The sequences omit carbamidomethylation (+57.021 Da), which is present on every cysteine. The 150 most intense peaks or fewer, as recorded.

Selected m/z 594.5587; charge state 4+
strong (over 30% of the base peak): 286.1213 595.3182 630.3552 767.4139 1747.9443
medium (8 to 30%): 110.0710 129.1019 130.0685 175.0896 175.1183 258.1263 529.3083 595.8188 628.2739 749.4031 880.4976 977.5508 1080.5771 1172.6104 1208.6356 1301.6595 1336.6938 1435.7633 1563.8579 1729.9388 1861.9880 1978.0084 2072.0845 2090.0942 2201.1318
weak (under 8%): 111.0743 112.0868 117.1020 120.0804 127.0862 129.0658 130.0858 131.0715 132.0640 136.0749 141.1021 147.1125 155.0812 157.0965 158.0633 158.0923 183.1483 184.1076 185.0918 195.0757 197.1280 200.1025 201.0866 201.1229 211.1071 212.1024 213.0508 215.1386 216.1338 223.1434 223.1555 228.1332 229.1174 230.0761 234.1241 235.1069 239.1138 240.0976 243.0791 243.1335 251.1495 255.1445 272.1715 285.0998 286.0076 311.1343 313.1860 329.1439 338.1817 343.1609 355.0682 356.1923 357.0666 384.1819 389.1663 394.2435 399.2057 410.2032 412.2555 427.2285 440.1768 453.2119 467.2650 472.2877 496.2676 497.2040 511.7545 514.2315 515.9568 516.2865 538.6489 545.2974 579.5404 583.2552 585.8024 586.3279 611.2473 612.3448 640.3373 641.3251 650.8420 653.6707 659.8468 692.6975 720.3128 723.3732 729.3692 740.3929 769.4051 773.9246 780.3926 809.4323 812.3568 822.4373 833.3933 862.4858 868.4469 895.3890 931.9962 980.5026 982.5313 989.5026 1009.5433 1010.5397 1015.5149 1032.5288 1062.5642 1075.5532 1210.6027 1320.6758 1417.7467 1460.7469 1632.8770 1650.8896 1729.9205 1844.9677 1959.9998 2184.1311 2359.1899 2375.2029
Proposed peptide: [Delta:H(2)C(2)]-MQLDNPSKVQQAELHTGSLPR
How sure: 85%
Alternative assignments: none close
PTMs: an acetaldehyde adduct on the N-terminus; Intensity explained: 59%; Bonds covered: 19 of 20; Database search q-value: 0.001; Protein match: Acetyl-CoA carboxylase 1 (ACACA, Q13085); Protein positions: 818-838; Organism: Homo sapiens; Neutral mass: 2374.206 Da; Residues whose order the peaks leave open: S18-L19
Marked peaks:
630.3552 y6
286.1213 b2
1747.9443 y16
767.4139 y7
110.0710 H immonium
2090.0942 y19
130.0685 a1
529.3083 y5
1080.5771 y10
880.4976 y8
1435.7633 y13
258.1263 a2
1208.6356 y11
1563.8579 y14
749.4031 y7-H2O
1336.6938 y12
1861.9880 y17
1729.9388 y16-H2O
2072.0845 y19-H2O
628.2739 b5
175.1183 y1
1009.5433 y9
862.4858 y8-H2O
2375.2029 precursor
659.8468 y12-H2O^2
1650.8896 y15
1959.9998 y18-NH3
1844.9677 y17-NH3
229.1174 internal-LD
611.2473 b5-NH3
313.1860 internal-PSK
514.2315 b4
272.1715 y2
212.1024 internal-NP
1632.8770 y15-H2O
399.2057 b3
1010.5397 y9 isotope
255.1445 y2-NH3
201.1229 internal-SL
1417.7467 y13-H2O
185.0918 internal-PS
1062.5642 y10-H2O
343.1609 internal-LDN
230.0761 internal-DN
216.1338 internal-SK
251.1495 internal-LH
239.1138 internal-HT
228.1332 y4-NH3^2
215.1386 internal-EL-CO
311.1343 internal-QAE-H2O
427.2285 internal-NPSK
157.0965 internal-PS-CO
158.0633 b1
131.0715 a1 isotope
223.1555 internal-LH-CO
612.3448 y6-H2O
243.1335 internal-EL
158.0923 y1-NH3
184.1076 internal-NP-CO
412.2555 internal-PSKV
356.1923 internal-VQQ
980.5026 y18-NH3^2
773.9246 y14-NH3^2
329.1439 internal-QAE
496.2676 y9-H2O^2
497.2040 b4-NH3
111.0743 H immonium isotope
201.0866 internal-AE
812.3568 b7
112.0868 R-NH3 immonium
511.7545 b9-NH3^2
200.1025 internal-QA
472.2877 y4

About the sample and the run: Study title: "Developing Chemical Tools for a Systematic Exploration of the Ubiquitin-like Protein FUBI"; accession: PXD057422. The sample was prepared from Homo sapiens. Experimental condition: strain: HEK293T; material: cell lysate pulldown; extract: neutravidin affinity pulldown. Digestion protease: trypsin. The instrument in this experiment was Orbitrap Exploris 480. The software merged each recognised isotope cluster into one peak at charge 1.